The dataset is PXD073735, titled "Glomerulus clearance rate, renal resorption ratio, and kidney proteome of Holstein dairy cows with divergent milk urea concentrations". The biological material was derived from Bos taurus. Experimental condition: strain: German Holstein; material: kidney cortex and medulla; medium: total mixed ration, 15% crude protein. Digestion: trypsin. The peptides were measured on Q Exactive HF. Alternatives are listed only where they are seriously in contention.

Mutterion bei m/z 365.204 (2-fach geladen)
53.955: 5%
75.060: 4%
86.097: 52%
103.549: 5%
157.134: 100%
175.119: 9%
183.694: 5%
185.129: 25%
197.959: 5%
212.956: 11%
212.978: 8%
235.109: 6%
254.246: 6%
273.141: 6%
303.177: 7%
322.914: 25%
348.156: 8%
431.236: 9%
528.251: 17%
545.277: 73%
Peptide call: AIANGQR, 80% or something unlisted, 20%
Precursor neutral mass: 728.393 Da
Peaks accounted for: imm L/I at 86.097 | a2 at 157.134 | y1 at 175.119 | b2 at 185.129 | y5²⁺ at 273.141 | y2 at 303.177 | y5-NH3 at 528.251 | y5 at 545.277